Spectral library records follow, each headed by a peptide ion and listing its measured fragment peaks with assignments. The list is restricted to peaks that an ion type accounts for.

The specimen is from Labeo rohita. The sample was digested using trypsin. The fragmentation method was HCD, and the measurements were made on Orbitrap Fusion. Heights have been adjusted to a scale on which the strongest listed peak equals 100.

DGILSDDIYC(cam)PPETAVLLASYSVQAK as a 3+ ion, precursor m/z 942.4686
853.433	100% [y8]
782.399	82% [y7]
286.137	73% [b3]
966.513	72% [y9]
837.452	71% [y16++]
1079.598	56% [y10]
1152.470	53% [b10]
532.303	41% [y5]
595.303	40% [int. PPETAV]
695.366	36% [y6]
445.274	31% [y4]
324.153	28% [int. PPE]
716.302	26% [b7]
496.233	22% [int. PPETA]
1178.660	21% [y11]
992.449	20% [b9]
218.148	18% [y2]
136.075	17% [immonium Y]
399.221	14% [b4]
329.181	14% [y3-NH3]
328.194	13% [y3-H2O]
201.121	12% [y2-NH3]
129.101	12% [y1-H2O]
147.112	10% [y1]
Confidence in the match: confident, 99%